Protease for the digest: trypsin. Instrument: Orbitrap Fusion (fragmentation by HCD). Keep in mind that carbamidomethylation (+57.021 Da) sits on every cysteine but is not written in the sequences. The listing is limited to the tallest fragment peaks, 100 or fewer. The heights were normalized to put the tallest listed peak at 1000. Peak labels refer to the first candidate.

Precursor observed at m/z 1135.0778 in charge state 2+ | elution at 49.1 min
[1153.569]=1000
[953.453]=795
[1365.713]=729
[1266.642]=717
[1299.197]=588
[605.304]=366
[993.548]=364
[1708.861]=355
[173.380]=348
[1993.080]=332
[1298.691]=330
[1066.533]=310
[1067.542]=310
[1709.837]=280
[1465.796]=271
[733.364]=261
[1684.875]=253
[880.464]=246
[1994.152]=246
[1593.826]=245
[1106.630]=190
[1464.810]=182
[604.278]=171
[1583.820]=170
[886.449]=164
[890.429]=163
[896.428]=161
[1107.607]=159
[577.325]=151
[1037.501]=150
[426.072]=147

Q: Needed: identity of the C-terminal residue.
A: Arginine, written R.

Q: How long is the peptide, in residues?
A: The peptide has 21 residues.

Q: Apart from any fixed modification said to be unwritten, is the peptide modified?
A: No modification to report.

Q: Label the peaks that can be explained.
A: 605.304 -> y5 | 733.364 -> y6 +Q | 896.428 -> y7 +Y | 953.453 -> y8 +G | 1066.533 -> y9 +L | 1153.569 -> y10 +S | 1266.642 -> y11 +L | 1365.713 -> y12 +V | 1464.810 -> y13 +V | 1593.826 -> y14 +E | 1708.861 -> y15 +D | 1298.691 -> b13-H2O | 1067.542 -> y9 isotope

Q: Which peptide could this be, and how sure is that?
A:
#1 LSGFGVDEVVLSLGYQPDAFR: 99%